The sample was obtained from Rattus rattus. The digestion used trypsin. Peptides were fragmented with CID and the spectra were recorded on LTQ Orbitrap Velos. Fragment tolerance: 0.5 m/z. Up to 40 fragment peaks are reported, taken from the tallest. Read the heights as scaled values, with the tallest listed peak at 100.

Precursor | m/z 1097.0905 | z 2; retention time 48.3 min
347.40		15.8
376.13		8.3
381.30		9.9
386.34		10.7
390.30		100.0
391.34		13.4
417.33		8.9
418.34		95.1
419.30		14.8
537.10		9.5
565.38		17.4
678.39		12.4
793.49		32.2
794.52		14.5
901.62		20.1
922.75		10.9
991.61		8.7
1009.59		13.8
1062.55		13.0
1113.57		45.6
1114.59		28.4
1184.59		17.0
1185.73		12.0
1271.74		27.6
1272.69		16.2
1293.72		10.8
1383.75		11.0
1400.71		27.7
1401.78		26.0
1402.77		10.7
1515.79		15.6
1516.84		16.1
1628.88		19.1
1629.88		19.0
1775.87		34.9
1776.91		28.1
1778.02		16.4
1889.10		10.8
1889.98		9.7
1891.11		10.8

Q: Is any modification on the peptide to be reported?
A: Yes, it has an iTRAQ 8-plex tag on the N-terminus.

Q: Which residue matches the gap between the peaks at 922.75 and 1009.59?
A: The residue matching the gap of 86.84 is serine (S), residue mass 87.03.

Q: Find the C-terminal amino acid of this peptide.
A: Arginine, symbol R.

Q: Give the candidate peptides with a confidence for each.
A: [+304.2054]-IFLDESAPDNVLEVTAR (prob. 99%)

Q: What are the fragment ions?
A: 347.40 y3 | 390.30 a1 | 418.34 b1 | 419.30 b1 isotope | 565.38 b2 | 678.39 b3 | 793.49 b4 | 794.52 b4 isotope | 901.62 y8 | 922.75 b5 | 991.61 b6-H2O | 1009.59 b6 | 1062.55 b7-H2O | 1113.57 y10 | 1114.59 y10 isotope | 1184.59 y11 | 1185.73 y11 isotope | 1271.74 y12 | 1272.69 y12 isotope | 1383.75 y13-NH3 | 1400.71 y13 | 1401.78 y13 isotope | 1515.79 y14 | 1516.84 y14 isotope | 1628.88 y15 | 1629.88 y15 isotope | 1775.87 y16 | 1776.91 y16 isotope